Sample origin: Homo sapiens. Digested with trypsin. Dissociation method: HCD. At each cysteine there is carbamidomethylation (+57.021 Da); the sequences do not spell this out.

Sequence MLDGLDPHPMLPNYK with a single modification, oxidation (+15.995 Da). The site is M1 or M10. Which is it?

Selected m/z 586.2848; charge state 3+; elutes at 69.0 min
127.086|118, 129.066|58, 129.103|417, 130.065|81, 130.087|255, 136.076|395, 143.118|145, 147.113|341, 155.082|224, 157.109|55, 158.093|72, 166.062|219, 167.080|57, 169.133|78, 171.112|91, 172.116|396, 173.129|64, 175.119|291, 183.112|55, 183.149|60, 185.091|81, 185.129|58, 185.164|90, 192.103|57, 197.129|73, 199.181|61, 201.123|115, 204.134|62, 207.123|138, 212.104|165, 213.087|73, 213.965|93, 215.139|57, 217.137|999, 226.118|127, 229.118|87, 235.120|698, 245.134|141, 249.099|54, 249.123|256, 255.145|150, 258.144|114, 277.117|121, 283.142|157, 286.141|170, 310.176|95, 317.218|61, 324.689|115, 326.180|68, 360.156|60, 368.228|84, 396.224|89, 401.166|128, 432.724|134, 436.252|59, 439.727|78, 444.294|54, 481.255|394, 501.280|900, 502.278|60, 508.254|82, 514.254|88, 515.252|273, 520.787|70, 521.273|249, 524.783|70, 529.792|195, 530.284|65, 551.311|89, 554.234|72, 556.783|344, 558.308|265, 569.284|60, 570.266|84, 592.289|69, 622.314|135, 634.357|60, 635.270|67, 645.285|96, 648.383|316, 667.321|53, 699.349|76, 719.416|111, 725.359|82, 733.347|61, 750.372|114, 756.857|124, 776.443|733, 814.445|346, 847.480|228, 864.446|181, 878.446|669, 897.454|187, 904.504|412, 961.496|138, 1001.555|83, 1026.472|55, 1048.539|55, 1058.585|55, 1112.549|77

Looking at b2+ at 245.134, y9++ at 556.783 and y7+ at 878.446, the match is with M10, not with M1. It sits on M10: MLDGLDPHPM[Oxidation]LPNYK.

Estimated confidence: very high, 99%
Interpreted peaks: {"147.113": "y1+", "310.176": "y2+", "521.273": "y4+", "634.357": "y5+", "878.446": "y7+", "439.727": "y7++", "508.254": "y8++", "1112.549": "y9+", "556.783": "y9++", "699.349": "y12++", "756.857": "y13++", "245.134": "b2+", "360.156": "b3+", "645.285": "b6+", "667.321": "b12++", "129.103": "y1-H2O+", "130.087": "y1-NH3+", "814.445": "y7-CH4SO+", "524.783": "y9-CH4SO++", "217.137": "a2+", "286.141": "int. LDG", "401.166": "int. DGLD", "592.289": "int. PHPM[Oxidation]L", "136.076": "Imm-Y"}
Looks chimeric with: LGPGAGAGFGVLR (2+), giving b2+ 171.112, y1+ 175.119, b5+ 396.224, y4+ 444.294, y6+ 648.383, y8+ 776.443, y9+ 847.480, y10+ 904.504, y11+ 1001.555